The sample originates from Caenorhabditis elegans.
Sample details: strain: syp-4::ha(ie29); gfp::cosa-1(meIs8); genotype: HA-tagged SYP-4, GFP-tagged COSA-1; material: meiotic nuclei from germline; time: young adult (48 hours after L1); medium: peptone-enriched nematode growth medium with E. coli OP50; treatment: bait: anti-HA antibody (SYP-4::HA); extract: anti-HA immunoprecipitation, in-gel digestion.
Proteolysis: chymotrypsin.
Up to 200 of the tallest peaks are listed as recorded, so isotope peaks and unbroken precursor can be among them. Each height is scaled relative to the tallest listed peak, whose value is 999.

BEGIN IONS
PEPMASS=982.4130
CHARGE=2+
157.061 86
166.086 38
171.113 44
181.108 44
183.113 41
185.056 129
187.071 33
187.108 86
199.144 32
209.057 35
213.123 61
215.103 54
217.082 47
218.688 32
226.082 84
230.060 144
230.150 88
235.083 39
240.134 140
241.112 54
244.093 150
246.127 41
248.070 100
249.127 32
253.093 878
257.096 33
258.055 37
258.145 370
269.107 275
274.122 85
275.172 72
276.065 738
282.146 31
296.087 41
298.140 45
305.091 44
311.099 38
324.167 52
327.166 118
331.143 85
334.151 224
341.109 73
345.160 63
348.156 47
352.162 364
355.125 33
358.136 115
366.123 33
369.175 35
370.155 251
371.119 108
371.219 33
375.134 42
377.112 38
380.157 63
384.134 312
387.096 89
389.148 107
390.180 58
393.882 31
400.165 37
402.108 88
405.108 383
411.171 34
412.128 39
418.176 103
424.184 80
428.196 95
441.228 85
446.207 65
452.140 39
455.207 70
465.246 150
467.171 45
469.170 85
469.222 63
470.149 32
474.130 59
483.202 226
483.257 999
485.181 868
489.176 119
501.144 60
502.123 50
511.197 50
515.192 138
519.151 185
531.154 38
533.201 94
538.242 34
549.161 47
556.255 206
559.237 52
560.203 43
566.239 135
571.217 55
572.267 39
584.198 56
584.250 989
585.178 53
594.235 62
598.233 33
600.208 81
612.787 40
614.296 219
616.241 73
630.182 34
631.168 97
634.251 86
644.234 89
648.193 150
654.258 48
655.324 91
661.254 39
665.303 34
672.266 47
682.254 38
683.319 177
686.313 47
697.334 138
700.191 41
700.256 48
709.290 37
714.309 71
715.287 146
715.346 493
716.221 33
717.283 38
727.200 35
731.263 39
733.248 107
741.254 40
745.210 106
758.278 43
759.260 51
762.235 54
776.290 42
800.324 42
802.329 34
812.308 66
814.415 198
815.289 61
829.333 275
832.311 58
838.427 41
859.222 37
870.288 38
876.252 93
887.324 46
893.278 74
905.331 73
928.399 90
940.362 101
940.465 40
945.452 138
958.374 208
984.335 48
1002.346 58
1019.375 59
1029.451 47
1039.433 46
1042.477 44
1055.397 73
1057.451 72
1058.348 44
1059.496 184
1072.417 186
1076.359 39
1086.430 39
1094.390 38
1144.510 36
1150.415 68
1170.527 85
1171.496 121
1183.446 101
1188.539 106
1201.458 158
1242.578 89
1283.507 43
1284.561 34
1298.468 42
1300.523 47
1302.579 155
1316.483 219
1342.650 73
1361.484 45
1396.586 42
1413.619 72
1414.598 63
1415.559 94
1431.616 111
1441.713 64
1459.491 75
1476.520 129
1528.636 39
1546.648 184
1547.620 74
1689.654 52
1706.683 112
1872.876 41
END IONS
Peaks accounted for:
m/z 483.257: y4
m/z 614.296: y5
m/z 715.346: y6
m/z 814.415: y7
m/z 945.452: y8
m/z 1059.496: y9
m/z 1188.539: y10
m/z 1302.579: y11
m/z 1431.616: y12
m/z 1546.648: y13
m/z 1706.683: y14
m/z 258.145: b3
m/z 418.176: b4
m/z 533.201: b5
m/z 776.290: b7
m/z 905.331: b8
m/z 1019.375: b9
m/z 1150.415: b10
m/z 465.246: y4-H2O
m/z 697.334: y6-H2O
m/z 1042.477: y9-NH3
m/z 1170.527: y10-H2O
m/z 1284.561: y11-H2O
m/z 1413.619: y12-H2O
m/z 1414.598: y12-NH3
m/z 1528.636: y13-H2O
m/z 1689.654: y14-NH3
m/z 240.134: b3-H2O
m/z 400.165: b4-H2O
m/z 515.192: b5-H2O
m/z 644.234: b6-H2O
m/z 758.278: b7-H2O
m/z 759.260: b7-NH3
m/z 887.324: b8-H2O
m/z 1002.346: b9-NH3
m/z 230.150: a3
m/z 390.180: a4
m/z 331.143: internal GIC(cam)
m/z 345.160: internal NMV
m/z 352.162: internal HDV
m/z 358.136: internal NEN
m/z 370.155: internal TMH
m/z 375.134: internal ENM
m/z 384.134: internal MHD
m/z 387.096: internal C(cam)DE-H2O
m/z 389.148: internal IC(cam)D
m/z 405.108: internal C(cam)DE
m/z 446.207: internal NMVT
m/z 469.222: internal VTMH
m/z 483.202: internal MHDV
m/z 485.181: internal TMHD
m/z 489.176: internal NENM
m/z 519.151: internal C(cam)DEN
Top candidate: SGIC(cam)DENENMVTMHDVL
Confidence in the match: 0.99
Close rivals: n/a
PTMs: carbamidomethylation on C4
Molecular formula: C78H126N22O31S3
Mass error: -0.4 ppm
Bonds covered: 11 of 16
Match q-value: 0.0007
Protein match: Putative H/ACA ribonucleoprotein complex subunit 4 (dkc-1, O17919)
Position in protein: 239-255
Measured neutral mass: 1962.811 Da
Residues whose order the peaks leave open: S1-I3, H14-L17